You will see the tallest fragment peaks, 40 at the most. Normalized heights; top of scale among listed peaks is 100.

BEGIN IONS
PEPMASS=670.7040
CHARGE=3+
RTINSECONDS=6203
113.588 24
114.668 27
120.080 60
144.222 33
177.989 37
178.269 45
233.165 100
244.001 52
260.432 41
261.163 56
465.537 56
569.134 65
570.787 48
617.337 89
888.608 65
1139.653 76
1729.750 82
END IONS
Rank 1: FIVTLC[+57.0215]HGPAALLSAGLNR
Reliability: 60%
Also possible: none in contention
Measured neutral mass: 2009.090 Da
Peak annotations: 120.080 -> imm. F, 233.165 -> a2, 261.163 -> b2, 617.337 -> y6, 1139.653 -> y12

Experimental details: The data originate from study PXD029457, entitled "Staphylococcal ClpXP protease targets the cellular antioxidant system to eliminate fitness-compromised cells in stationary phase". The sample is from Staphylococcus aureus. The proteins underwent trypsin digestion. Source instrument: Orbitrap Fusion Lumos.